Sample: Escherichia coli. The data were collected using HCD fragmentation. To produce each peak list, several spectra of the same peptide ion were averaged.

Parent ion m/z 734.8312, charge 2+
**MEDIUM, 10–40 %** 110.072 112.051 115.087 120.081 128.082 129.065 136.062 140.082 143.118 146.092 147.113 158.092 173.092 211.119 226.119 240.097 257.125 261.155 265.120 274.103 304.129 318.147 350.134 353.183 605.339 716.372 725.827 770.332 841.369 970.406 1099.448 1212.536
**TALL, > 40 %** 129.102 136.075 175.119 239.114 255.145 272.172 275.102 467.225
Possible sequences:
1) QQIEEATSDYD[+14.0157]R | very strong, 98%
Theoretical neutral mass: 1467.6478 Da; Share of listed intensity explained: 40%; Bond coverage: 7 of 11; Protein match: Chaperonin GroEL (groEL, P0A6F5); Residues: 351-362
Peak labels: {"y1": 175.119, "immonium Y": 136.075, "b2-H2O": 239.114, "y3": 467.225, "b2-NH3": 240.097, "y8": 970.406, "y7": 841.369, "y9": 1099.448, "p-H2O^2": 725.827, "y10": 1212.536, "y6": 770.332, "y1-NH3": 158.092, "b2": 257.125, "b3-NH3": 353.183}